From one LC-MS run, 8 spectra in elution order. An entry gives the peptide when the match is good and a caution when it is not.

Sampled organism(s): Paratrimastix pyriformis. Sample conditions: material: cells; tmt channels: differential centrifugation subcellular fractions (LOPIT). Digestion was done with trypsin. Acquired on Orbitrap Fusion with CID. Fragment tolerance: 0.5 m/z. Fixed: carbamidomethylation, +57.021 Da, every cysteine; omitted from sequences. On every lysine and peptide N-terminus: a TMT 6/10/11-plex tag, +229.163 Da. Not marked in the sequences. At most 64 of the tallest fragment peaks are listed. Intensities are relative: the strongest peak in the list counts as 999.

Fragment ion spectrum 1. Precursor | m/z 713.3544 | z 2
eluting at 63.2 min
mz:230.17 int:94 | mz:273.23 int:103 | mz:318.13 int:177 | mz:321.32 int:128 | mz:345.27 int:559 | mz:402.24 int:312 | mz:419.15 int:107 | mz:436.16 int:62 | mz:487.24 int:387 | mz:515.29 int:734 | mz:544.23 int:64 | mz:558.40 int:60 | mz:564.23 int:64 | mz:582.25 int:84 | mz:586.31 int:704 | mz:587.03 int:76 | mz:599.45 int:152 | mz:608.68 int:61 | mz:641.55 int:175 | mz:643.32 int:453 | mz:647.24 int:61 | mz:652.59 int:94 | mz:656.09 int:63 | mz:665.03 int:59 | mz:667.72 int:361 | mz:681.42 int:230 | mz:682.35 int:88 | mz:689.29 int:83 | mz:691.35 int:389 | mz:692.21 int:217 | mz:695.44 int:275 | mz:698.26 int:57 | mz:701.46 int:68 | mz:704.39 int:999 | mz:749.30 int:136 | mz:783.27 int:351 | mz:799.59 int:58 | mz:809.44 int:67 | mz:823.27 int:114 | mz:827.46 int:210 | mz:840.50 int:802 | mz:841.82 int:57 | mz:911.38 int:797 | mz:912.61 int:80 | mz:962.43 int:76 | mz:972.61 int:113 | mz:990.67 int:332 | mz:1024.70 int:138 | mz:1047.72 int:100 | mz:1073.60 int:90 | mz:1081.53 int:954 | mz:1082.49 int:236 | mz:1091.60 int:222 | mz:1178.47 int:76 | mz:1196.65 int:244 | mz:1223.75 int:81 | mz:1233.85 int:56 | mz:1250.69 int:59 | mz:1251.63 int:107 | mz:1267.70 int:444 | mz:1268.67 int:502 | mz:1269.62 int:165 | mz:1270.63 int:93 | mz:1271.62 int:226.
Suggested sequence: N[Deamidated]GLAGPSYTCR
Certainty: very high
Chemical formula: C57[13C]4H97N16[15N]O20S
Calculated monoisotopic mass: 1424.6921 Da
Bond coverage: 9 of 10
Precursor neutral mass: 1424.694 Da
Order taken from the database: P6-S7
Assignments: y2-NH3 = 318.13, b1 = 345.27, b2 = 402.24, y3-NH3 = 419.15, y3 = 436.16, a3 = 487.24, b3 = 515.29, a4 = 558.40, y4-NH3 = 582.25, b4 = 586.31, y4 = 599.45, b5 = 643.32, precursor-H2O(2+) = 704.39, y6 = 783.27, b7-H2O = 809.44, y7-NH3 = 823.27, b7 = 827.46, y7 = 840.50, y8 = 911.38, a8 = 962.43, b8-H2O = 972.61, b8 = 990.67, b9-H2O = 1073.60, y10 = 1081.53, y10+i = 1082.49, b9 = 1091.60, b10 = 1251.63

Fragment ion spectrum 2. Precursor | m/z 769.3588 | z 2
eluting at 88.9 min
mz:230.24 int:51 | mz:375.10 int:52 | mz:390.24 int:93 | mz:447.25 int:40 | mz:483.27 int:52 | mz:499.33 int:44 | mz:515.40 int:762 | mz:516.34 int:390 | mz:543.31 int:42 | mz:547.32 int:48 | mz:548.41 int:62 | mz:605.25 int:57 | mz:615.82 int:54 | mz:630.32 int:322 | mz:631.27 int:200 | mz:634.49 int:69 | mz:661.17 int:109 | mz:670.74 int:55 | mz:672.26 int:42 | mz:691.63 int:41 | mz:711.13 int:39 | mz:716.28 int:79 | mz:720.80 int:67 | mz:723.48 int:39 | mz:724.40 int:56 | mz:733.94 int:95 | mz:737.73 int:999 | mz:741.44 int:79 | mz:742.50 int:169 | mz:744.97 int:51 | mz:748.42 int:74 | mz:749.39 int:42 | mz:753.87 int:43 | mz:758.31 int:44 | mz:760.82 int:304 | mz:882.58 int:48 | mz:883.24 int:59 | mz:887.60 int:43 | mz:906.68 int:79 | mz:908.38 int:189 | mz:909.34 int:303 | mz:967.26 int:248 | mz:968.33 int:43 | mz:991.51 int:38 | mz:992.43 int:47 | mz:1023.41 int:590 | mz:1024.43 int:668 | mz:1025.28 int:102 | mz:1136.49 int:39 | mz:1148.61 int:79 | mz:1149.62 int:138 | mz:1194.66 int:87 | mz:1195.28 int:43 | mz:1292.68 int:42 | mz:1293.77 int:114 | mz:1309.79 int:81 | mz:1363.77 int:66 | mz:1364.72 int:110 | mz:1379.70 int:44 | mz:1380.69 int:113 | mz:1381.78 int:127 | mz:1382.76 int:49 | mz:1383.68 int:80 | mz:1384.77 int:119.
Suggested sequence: CGWCN[Deamidated]DLGVAR
Certainty: high
Chemical formula: C61[13C]4H101N18[15N]O20S2
Calculated monoisotopic mass: 1536.7016 Da
Bond coverage: 6 of 10
Precursor neutral mass: 1536.703 Da
Order taken from the database: W3-N5, G8-V9, A10-R11
Assignments: b1 = 390.24, b2 = 447.25, y5 = 515.40, a3 = 605.25, y6 = 630.32, precursor-H2O(2+) = 760.82, b5 = 908.38, b6 = 1023.41, b7 = 1136.49, y10 = 1148.61, b9 = 1292.68

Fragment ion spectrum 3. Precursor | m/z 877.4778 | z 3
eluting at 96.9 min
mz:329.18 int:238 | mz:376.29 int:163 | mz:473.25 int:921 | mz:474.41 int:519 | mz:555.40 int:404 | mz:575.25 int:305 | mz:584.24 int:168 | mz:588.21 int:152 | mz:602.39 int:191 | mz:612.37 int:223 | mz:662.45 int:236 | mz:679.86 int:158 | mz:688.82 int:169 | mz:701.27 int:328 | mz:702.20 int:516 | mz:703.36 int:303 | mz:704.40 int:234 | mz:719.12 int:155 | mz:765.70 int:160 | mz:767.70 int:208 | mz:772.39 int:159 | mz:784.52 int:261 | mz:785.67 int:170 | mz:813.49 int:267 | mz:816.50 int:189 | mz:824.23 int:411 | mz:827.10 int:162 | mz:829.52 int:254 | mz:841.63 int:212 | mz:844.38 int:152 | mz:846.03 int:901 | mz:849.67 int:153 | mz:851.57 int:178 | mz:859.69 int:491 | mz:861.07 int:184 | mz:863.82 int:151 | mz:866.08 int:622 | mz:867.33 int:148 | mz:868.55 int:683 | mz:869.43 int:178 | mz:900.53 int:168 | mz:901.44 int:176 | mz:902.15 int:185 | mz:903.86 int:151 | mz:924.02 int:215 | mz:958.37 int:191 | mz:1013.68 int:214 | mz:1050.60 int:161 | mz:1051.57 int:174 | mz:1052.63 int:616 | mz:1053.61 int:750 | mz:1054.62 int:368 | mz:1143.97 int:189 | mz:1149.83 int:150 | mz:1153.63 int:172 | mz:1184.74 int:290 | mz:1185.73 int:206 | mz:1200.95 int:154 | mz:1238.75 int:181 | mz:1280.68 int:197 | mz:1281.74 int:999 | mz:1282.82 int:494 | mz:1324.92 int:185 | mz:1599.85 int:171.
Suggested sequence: QIVLTHGNGPQ[Deamidated]AGNLALQQDLGR
Certainty: low
Alternative assignments: QIVLTHGN[Deamidated]GPQAGNLALQQDLGR (very low); QIVLTHGNGPQAGN[Deamidated]LALQQDLGR (very low)
Precursor neutral mass: 2629.412 Da
Assignments under the best match: b9(2+) = 575.25, y5 = 588.21, b11(2+) = 688.82, b5 = 784.52, b5+i = 785.67, y16(2+) = 827.10, y7 = 829.52, b15(2+) = 866.08, y8 = 900.53, b16(2+) = 901.44, y18(2+) = 924.02, b17(2+) = 958.37, y9 = 1013.68, b20(2+) = 1143.97, b9 = 1149.83, y11 = 1184.74, y11+i = 1185.73, y12-NH3 = 1238.75, b14-H2O = 1599.85

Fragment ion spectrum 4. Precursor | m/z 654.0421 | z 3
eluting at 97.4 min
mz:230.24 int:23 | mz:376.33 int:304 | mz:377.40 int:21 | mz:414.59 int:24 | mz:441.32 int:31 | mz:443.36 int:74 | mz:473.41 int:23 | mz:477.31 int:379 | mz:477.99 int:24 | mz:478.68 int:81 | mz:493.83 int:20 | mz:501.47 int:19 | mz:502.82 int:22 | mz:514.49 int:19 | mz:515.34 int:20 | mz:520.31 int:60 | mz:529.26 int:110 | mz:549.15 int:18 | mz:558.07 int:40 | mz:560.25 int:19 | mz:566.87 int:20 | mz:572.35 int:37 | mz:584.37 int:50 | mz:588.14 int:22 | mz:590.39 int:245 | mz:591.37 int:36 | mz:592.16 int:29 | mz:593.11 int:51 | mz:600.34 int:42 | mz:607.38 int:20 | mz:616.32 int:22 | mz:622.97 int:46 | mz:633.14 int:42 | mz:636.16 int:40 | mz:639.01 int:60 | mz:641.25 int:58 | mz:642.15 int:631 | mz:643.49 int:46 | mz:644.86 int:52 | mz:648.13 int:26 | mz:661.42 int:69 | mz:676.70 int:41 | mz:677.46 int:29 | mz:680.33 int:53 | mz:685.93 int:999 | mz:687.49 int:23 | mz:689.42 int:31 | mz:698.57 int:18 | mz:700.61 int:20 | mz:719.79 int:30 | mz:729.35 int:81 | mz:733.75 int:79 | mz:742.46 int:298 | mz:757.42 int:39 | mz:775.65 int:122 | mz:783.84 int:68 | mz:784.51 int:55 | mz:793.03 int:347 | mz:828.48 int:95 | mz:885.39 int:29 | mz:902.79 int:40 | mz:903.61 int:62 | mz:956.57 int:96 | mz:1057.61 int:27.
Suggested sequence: GVDVQ[Deamidated]VGATQNALTK
Certainty: very high
Chemical formula: C79[13C]8H148N20[15N]2O28
Calculated monoisotopic mass: 1959.1043 Da
Bond coverage: 10 of 14
Precursor neutral mass: 1959.104 Da
Order taken from the database: G1-V4, G7-A8
Assignments: y1 = 376.33, y1+i = 377.40, y2 = 477.31, b8(2+) = 478.68, y7(2+) = 502.82, b9(2+) = 529.26, y9(2+) = 566.87, b10-H2O(2+) = 584.37, y3 = 590.39, y3+i = 591.37, b4 = 600.34, y10(2+) = 616.32, y4-H2O = 643.49, y4 = 661.42, b12(2+) = 685.93, b5 = 729.35, b13(2+) = 742.46, y5 = 775.65, b14(2+) = 793.03, b6 = 828.48, y6 = 903.61, b8 = 956.57, b9 = 1057.61

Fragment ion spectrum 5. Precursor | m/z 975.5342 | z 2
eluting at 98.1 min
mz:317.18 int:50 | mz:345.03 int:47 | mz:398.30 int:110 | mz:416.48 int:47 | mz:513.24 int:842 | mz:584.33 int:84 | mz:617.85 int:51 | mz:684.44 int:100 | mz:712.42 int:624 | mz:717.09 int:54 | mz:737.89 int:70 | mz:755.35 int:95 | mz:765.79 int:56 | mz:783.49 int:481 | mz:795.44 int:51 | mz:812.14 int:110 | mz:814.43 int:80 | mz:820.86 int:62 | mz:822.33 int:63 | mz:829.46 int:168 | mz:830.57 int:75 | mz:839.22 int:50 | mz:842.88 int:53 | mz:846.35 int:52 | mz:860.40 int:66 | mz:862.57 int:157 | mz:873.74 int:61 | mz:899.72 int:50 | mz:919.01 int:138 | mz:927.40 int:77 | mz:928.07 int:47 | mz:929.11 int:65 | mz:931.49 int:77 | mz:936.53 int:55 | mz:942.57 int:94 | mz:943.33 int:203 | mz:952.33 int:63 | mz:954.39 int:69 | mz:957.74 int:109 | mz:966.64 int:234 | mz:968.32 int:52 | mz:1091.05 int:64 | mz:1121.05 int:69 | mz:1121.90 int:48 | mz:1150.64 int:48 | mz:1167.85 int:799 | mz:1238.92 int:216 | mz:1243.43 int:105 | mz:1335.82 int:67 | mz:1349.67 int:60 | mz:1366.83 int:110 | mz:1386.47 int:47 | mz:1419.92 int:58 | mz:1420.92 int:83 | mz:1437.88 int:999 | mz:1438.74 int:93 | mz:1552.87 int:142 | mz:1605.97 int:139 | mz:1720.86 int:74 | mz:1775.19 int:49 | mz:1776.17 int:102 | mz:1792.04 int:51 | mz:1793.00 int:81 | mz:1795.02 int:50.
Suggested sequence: PADAQAPQLGGGLAEVAR
Certainty: very high
Chemical formula: C81[13C]4H141N24[15N]O27
Calculated monoisotopic mass: 1949.0533 Da
Bond coverage: 9 of 17
Precursor neutral mass: 1949.054 Da
Order taken from the database: P1-A2, P7-Q8, G10-E15, V16-A17
Assignments: b2 = 398.30, b3 = 513.24, b4 = 584.33, a5 = 684.44, b5 = 712.42, a6 or y8-NH3 = 755.35, b6 = 783.49, y9 = 829.46, y9+i = 830.57, b7-H2O = 862.57, y10 = 942.57, precursor-H2O(2+) = 966.64, y12 = 1167.85, y13 = 1238.92, y14 = 1366.83, y15-H2O = 1419.92, y15 = 1437.88, y15+i = 1438.74, y16 = 1552.87, b15 = 1605.97, b17 = 1776.17

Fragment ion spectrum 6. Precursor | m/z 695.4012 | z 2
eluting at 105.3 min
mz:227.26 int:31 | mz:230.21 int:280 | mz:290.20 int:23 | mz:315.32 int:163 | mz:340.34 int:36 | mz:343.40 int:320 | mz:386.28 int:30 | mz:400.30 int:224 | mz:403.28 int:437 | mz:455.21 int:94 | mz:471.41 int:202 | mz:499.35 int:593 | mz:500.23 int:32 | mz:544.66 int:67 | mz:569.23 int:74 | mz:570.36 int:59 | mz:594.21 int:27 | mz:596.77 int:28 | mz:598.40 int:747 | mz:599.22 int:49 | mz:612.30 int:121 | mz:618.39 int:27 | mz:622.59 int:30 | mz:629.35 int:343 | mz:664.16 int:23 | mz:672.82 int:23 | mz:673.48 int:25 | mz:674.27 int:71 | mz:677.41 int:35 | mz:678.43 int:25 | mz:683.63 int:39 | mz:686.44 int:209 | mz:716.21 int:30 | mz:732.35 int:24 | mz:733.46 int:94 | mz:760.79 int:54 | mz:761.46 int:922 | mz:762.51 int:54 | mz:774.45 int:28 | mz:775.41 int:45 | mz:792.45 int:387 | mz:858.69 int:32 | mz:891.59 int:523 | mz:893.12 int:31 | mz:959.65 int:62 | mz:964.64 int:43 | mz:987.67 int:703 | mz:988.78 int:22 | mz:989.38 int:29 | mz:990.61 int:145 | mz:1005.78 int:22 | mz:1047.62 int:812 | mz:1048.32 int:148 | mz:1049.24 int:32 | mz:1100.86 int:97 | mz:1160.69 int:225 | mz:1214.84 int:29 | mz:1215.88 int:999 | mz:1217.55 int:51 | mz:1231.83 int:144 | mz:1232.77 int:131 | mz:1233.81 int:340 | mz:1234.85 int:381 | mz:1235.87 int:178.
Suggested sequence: LGVVYPEIN[Deamidated]R
Certainty: very high
Chemical formula: C61[13C]4H105N14[15N]O18
Calculated monoisotopic mass: 1388.7867 Da
Bond coverage: 9 of 9
Precursor neutral mass: 1388.788 Da
Order taken from the database: none
Assignments: y2 = 290.20, a1 = 315.32, b1 = 343.40, y3-NH3 = 386.28, b2 = 400.30, y3 = 403.28, a3 = 471.41, b3 = 499.35, b3+i = 500.23, b4 = 598.40, b4+i = 599.22, y5-NH3 = 612.30, y5 = 629.35, precursor-H2O(2+) = 686.44, a5 = 733.46, b5 = 761.46, b5+i = 762.51, y6-H2O = 774.45, y6-NH3 = 775.41, y6 = 792.45, b6 = 858.69, y7 = 891.59, a7 = 959.65, b7 = 987.67, b7+i = 988.78, y8 = 990.61, y9 = 1047.62, b8 = 1100.86, b9 = 1215.88

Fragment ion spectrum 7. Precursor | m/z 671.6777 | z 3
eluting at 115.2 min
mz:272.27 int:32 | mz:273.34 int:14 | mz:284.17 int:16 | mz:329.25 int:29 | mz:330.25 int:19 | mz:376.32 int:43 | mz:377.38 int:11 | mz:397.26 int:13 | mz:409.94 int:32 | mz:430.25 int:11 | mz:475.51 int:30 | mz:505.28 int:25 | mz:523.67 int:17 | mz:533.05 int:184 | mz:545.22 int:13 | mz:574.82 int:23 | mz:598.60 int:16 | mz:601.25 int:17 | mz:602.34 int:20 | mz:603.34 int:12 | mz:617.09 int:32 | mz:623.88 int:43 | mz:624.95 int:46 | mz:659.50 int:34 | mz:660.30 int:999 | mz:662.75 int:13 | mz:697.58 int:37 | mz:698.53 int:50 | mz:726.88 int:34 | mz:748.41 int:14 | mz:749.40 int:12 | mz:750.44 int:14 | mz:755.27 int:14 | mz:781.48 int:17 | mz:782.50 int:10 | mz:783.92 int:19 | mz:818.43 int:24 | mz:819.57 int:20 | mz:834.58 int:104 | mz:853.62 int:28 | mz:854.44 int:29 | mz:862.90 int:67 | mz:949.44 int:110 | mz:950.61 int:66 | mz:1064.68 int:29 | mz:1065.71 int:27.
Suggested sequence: SSNNN[Deamidated]AMPWIYEK
Certainty: low
Alternative assignments: SSNN[Deamidated]NAMPWIYEK (very low); SSN[Deamidated]NNAMPWIYEK (very low)
Precursor neutral mass: 2012.011 Da
Assignments under the best match: b6(2+) = 409.94, y2 = 505.28, y6(2+) = 533.05, y8-H2O(2+) = 624.95, b6 = 818.43, b7 = 949.44, y6 = 1064.68

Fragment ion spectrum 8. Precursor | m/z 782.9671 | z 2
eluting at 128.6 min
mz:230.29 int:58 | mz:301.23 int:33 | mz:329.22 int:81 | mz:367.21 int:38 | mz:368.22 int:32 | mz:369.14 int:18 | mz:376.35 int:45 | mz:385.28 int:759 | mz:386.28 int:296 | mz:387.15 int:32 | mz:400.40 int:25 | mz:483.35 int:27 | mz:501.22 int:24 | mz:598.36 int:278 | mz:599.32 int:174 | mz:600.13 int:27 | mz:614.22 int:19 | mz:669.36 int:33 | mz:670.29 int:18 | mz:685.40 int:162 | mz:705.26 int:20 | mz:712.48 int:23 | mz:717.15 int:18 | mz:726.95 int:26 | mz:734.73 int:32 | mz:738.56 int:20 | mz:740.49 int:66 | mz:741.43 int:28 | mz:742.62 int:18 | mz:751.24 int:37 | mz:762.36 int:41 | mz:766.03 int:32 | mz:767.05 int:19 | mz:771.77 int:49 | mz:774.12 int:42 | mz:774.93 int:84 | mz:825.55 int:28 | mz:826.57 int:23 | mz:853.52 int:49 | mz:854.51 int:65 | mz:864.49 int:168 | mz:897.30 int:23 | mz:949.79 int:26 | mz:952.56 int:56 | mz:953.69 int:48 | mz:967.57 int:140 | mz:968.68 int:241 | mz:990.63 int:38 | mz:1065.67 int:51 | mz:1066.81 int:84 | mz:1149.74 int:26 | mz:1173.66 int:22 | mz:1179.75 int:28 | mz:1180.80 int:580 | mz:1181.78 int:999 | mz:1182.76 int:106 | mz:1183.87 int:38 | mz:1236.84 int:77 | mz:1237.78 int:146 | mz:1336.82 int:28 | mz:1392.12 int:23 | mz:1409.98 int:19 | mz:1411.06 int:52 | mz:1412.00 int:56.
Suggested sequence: VGPDAALVIDPLR
Certainty: very high
Chemical formula: C68[13C]4H122N17[15N]O20
Calculated monoisotopic mass: 1563.9187 Da
Bond coverage: 10 of 12
Precursor neutral mass: 1563.920 Da
Order taken from the database: P11-R13
Assignments: a1 = 301.23, b1 = 329.22, y3-H2O = 367.21, y3 = 385.28, b2 = 386.28, b2+i = 387.15, b3 = 483.35, b4 = 598.36, b5 = 669.36, b5+i = 670.29, b6 = 740.49, b6+i = 741.43, precursor-H2O(2+) = 774.12, precursor-NH3(2+) = 774.93, b7 = 853.52, b8 = 952.56, y9 = 967.57, b9 = 1065.67, y11 = 1179.75, b10 = 1180.80, y12 = 1236.84